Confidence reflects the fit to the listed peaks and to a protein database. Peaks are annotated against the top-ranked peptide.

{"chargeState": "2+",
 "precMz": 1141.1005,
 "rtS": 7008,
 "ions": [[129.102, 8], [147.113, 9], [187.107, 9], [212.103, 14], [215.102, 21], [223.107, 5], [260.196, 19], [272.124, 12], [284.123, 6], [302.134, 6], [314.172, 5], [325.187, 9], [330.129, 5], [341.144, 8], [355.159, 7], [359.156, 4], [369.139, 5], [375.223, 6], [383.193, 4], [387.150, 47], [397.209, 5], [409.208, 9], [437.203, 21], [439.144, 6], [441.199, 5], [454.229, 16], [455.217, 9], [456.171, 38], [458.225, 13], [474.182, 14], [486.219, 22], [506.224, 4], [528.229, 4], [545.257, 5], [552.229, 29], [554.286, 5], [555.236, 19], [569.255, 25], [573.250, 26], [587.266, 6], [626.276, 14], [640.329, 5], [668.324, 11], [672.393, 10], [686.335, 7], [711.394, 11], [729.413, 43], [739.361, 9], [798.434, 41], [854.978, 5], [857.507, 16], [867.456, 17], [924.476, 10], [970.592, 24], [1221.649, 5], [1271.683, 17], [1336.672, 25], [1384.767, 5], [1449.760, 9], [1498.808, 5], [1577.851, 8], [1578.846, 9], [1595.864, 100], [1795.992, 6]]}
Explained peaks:
ion	m/z
y1+ +K	147.113
y2+ +I	260.196
y3+ +D	375.223
y6+ +PSL	672.393
y7+ +G	729.413
y8+ +K	857.507
y9+ +L	970.592
y12+ +EGD	1271.683
y13+ +I	1384.767
y14+ +N	1498.808
y15+ +P	1595.864
y15++	798.434
y16++ +I	854.978
y17+ +S	1795.992
b3+ +GDV	272.124
b4+ +D	387.150
b5+ +V	486.219
b6+ +S	573.250
b7+ +I	686.335
y1-H2O+	129.102
y15-H2O+	1577.851
y15-NH3+	1578.846
b4-H2O+	369.139
b6-H2O+	555.236
b7-H2O+	668.324
a4+	359.156
a5+	458.225
a6+	545.257
int. VS	187.107
int. PN	212.103
int. DV	215.102
int. DVS-H2O	284.123
int. DVS	302.134
int. VDV	314.172
int. IPN	325.187
int. DVD	330.129
int. PNIE	454.229
int. PNIEGD	626.276
Possible sequences:
  GDVDVSIPNIEGDLKGPSLDIK (confidence 0.99)
PTMs: none; Calculated mass: 2280.1849 Da; Error: +0.7 ppm; From protein: AHNAK nucleoprotein (Ahnak, E9Q616); Protein's organism: Mus musculus; Stretches of unproven order: G1-V3, E11-D13, P17-L19

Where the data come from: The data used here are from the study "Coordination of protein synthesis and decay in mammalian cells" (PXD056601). Sampled organism(s): Mus musculus. For digestion, trypsin was used. Instrument used: Orbitrap Exploris 480. Fragmentation used: HCD.